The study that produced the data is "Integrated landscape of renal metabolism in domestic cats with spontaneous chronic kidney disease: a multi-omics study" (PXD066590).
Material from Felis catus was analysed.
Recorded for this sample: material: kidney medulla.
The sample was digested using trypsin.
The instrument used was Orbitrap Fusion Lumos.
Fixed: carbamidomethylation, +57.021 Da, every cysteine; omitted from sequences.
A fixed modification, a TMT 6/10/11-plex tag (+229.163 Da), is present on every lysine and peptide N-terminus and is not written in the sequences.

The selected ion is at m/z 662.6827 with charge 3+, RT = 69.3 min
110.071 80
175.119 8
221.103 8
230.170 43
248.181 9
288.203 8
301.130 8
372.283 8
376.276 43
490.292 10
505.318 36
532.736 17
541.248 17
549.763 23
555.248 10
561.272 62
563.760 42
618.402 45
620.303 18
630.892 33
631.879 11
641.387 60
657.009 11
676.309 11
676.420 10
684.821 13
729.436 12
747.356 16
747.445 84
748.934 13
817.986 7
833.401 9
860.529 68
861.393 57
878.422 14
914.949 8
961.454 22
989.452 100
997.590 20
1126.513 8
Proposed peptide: ESDWNQHLELEK
How sure: 0.99
Monoisotopic mass: 1985.0260 Da
Backbone bonds with an ion: 9 of 11
Organism: Felis catus
Neutral mass: 1985.026 Da
Residues the ladder does not order: E1-D3
Peak labels: 376.276 -> y1; 505.318 -> y2; 618.402 -> y3; 747.445 -> y4; 860.529 -> y5; 997.590 -> y6; 561.272 -> b3; 747.356 -> b4; 861.393 -> b5; 989.452 -> b6; 1126.513 -> b7; 563.760 -> b7++; 620.303 -> b8++; 684.821 -> b9++; 729.436 -> y4-H2O; 490.292 -> y6-H2O++; 555.248 -> b7-NH3++; 676.309 -> b9-NH3++; 833.401 -> a5; 961.454 -> a6; 657.009 -> prec-NH3+++; 301.130 -> internal WN; 110.071 -> imm H; 230.170 -> intact tag